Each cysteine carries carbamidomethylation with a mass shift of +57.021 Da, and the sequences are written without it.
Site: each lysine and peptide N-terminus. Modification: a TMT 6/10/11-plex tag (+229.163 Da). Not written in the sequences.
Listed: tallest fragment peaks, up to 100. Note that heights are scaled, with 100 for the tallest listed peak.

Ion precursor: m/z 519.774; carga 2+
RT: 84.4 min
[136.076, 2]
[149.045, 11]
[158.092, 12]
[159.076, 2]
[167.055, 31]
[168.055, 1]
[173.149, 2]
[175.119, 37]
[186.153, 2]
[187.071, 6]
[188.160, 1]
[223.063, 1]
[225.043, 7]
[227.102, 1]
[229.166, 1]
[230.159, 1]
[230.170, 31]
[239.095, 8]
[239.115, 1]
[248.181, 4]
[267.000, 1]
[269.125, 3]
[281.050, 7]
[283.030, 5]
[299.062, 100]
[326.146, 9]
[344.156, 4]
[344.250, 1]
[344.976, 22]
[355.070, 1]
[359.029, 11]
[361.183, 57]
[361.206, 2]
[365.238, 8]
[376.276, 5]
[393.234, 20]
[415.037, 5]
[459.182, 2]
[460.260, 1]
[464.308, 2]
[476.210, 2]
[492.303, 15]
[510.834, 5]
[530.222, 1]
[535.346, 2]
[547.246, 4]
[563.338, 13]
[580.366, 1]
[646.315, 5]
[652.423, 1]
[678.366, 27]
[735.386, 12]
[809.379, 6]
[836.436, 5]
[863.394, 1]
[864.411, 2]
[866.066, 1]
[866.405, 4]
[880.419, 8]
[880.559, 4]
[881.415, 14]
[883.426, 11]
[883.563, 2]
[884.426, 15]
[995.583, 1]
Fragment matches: 136.076 imm Y; 158.092 y1-NH3; 175.119 y1; 230.170 tag ion; 344.156 y3-NH3; 361.183 y3; 365.238 a1; 393.234 b1; 459.182 y4-NH3; 464.308 a2; 476.210 y4; 492.303 b2; 530.222 y5-NH3; 535.346 a3; 547.246 y5; 563.338 b3; 646.315 y6; 678.366 b4; 735.386 b5
ID: YVADGER
How sure: 99%
Mods: only the fixed ones; Theoretical neutral mass: 1037.5345 Da; Share of listed intensity explained: 43%; Bond coverage: 6 of 6; From protein: EPM2A-interacting protein 1 (EPM2AIP1, Q7L775); Protein positions: 68-74; Protein's organism: Homo sapiens

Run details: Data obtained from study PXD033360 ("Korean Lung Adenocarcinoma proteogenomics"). Taxon: Homo sapiens. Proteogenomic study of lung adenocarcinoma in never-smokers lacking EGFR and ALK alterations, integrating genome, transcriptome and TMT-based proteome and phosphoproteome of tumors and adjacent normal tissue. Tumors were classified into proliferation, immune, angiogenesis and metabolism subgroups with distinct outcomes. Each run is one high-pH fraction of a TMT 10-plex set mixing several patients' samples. Sample details: material: lung tissue; clinical group: never-smoker lung adenocarcinoma without EGFR or ALK alteration; extract: tryptic peptides, high-pH reversed-phase fraction, global proteome; fraction: 19. The peptides come from proteins digested with trypsin. The spectra come from Q Exactive, and fragmentation was by HCD.